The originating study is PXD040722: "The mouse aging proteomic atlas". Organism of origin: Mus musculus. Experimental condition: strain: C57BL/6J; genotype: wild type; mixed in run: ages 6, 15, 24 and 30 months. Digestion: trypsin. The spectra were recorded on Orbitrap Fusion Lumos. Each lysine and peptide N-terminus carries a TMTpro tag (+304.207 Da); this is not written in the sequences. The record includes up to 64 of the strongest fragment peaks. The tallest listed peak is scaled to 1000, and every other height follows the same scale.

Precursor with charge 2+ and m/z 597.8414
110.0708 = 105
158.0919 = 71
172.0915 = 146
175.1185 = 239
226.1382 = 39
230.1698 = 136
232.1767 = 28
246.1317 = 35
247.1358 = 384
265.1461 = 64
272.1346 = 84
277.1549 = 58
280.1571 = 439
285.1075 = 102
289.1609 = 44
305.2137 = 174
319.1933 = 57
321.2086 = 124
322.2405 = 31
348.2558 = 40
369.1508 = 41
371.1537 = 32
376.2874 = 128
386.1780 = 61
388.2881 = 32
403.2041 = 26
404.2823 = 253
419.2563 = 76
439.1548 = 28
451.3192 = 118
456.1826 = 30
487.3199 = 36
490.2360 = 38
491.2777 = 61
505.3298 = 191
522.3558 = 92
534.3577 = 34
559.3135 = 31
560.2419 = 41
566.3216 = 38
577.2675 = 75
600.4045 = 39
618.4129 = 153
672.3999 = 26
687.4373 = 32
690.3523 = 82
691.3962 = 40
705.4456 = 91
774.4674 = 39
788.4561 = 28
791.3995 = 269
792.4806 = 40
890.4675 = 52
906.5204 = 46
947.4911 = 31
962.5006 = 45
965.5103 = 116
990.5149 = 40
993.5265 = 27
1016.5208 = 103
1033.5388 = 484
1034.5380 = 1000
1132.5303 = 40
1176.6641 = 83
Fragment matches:
m/z 175.1185: y1 +R
m/z 289.1609: y2 +N
m/z 403.2041: y3 +N
m/z 490.2360: y4 +S
m/z 577.2675: y5 +S
m/z 690.3523: y6 +I
m/z 791.3995: y7 +T
m/z 404.2823: b1 +V
m/z 505.3298: b2 +T
m/z 618.4129: b3 +I
m/z 705.4456: b4 +S
m/z 792.4806: b5 +S
m/z 906.5204: b6 +N
m/z 158.0919: y1-17
m/z 272.1346: y2-17
m/z 386.1780: y3-17
m/z 560.2419: y5-17
m/z 487.3199: b2-18
m/z 600.4045: b3-18
m/z 687.4373: b4-18
m/z 774.4674: b5-18
m/z 376.2874: a1
m/z 305.2137: intact tag
Top candidate: VTISSNNR
Est. probability: 0.99
Elemental formula: C43[13C]7H88N14[15N]2O17
Theoretical neutral mass: 1193.6689 Da
Cleavages seen: 7 of 7
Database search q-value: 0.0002
Taxon: Mus musculus
Observed mass: 1193.668 Da
Order not fixed by the main ion series: none